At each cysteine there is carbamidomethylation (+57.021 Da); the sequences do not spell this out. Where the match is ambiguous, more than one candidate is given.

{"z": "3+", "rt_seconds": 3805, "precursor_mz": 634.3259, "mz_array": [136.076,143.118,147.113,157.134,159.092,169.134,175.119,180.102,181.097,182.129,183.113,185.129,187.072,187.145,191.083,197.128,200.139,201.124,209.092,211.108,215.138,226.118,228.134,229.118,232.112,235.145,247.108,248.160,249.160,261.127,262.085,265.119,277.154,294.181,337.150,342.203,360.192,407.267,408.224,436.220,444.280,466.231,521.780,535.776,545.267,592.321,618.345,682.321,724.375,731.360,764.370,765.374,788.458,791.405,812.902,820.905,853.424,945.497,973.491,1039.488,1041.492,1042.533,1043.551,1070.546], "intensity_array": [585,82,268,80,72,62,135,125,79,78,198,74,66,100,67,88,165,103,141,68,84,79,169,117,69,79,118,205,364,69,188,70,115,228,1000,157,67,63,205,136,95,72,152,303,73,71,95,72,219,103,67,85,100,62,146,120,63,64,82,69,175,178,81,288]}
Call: EPQVYTLPPS(fo)RDELTK - long shot
Observed mass: 1899.956 Da
Ions assigned:
147.113  y1
248.160  y2
973.491  y8
1070.546  y9
535.776  y9^2
592.321  y10^2
724.375  y12^2
209.092  b2-H2O
337.150  b3-H2O
436.220  b4-H2O
136.076  Y immonium

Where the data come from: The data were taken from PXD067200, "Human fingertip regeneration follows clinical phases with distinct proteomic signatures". This one is from Homo sapiens. Experimental condition: material: wound fluid; clinical group: fingertip amputation wound; treatment: silicone finger cap. Proteolytic enzyme: trypsin. Spectra were acquired on Q Exactive HF.